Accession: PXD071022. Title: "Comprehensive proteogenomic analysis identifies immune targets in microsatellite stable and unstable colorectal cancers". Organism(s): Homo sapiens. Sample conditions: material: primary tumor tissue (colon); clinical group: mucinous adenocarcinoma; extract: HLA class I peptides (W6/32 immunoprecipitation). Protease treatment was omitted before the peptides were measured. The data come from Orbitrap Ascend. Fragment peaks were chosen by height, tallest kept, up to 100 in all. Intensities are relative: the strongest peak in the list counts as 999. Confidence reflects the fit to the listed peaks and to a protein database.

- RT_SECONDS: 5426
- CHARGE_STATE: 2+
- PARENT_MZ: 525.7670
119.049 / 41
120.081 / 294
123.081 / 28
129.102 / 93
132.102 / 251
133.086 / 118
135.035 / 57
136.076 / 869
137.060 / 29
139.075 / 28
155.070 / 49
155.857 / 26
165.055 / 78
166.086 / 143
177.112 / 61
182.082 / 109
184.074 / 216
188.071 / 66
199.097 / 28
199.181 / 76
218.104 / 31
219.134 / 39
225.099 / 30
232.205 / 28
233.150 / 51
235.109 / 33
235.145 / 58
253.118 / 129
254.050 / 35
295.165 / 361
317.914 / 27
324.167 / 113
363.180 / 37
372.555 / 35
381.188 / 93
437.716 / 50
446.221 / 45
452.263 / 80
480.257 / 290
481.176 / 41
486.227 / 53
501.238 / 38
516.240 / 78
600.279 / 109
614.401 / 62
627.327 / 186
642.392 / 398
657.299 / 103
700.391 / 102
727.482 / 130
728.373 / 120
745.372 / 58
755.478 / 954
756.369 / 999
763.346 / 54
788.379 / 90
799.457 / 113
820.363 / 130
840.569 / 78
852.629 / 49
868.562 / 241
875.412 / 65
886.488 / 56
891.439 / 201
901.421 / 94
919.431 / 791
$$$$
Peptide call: GVSHVFEYI
Estimated confidence: 0.99
Formula: C50H71N11O14; Calculated mass: 1049.5182 Da; Error: +1.2 ppm; Share of listed intensity explained: 51%; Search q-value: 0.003; From protein: Ras suppressor protein 1 (RSU1, Q15404); Measured neutral mass: 1049.519 Da; Residues the ladder does not order: G1-H4
Interpreted peaks: {"F immonium": 120.081, "a2": 129.102, "y1": 132.102, "Y immonium": 136.076, "SH internal": 225.099, "y2": 295.165, "VSH internal": 324.167, "b4-H2O": 363.180, "b4": 381.188, "a5": 452.263, "b5": 480.257, "b6": 627.327, "a7": 728.373, "b7": 756.369, "a8": 891.439, "b8-H2O": 901.421, "b8": 919.431}